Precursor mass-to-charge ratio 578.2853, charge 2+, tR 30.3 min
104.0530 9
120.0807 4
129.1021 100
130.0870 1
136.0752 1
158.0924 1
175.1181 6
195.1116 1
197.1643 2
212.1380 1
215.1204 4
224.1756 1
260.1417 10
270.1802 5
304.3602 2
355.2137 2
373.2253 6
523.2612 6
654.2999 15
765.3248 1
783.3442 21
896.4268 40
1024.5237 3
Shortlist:
* MKLEMSNFR - 99%
Formula: C49H82N14O14S2; Calculated monoisotopic mass: 1154.5576 Da; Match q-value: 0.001; Source protein: GrpE protein homolog (PCOR1329_LOCUS64361, A0ABN9W603)
Fragment ions:
| m/z | ion |
|---|---|
| 104.0530 | imm. M |
| 120.0807 | imm. F |
| 158.0924 | y1-NH3 |
| 175.1181 | y1 |
| 260.1417 | b2 |
| 355.2137 | b3-H2O |
| 373.2253 | b3 |
| 523.2612 | y4 |
| 654.2999 | y5 |
| 765.3248 | y6-H2O |
| 783.3442 | y6 |
| 896.4268 | y7 |
| 1024.5237 | y8 |

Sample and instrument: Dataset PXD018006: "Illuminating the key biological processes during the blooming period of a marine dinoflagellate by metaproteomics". Sample from Prorocentrum donghaiense. The sample: material: cells (field phytoplankton); setting: coastal sea, dinoflagellate bloom area; extract: tryptic peptides, high-pH reversed-phase fraction. The sample was digested using trypsin. Mass spectrometer Q Exactive HF, fragmentation HCD.